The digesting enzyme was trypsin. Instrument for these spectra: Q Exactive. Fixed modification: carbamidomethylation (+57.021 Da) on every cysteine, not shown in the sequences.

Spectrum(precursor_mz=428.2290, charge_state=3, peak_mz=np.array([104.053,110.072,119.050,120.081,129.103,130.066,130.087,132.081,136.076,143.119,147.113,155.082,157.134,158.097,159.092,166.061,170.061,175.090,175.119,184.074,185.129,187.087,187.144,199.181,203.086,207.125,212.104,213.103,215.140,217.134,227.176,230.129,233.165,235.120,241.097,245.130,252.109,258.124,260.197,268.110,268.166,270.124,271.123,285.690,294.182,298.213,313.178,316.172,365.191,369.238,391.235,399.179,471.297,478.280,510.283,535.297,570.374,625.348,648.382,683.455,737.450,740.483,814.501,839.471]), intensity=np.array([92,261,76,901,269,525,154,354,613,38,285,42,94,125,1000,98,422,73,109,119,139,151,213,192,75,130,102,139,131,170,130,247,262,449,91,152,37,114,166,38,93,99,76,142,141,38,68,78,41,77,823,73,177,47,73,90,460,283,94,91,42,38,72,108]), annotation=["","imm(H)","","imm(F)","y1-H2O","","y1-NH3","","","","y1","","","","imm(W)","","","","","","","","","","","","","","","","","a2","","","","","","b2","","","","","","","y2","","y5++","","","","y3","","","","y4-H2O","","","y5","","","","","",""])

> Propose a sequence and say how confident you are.
1. WAWTIPHPFK - 0.99

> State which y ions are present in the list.
y1, y2, y3 and y5.

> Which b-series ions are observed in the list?
b2.

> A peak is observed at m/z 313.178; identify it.
For m/z 313.178, the assignment is y5++: the last 5 residues (PHPFK), charge 2+.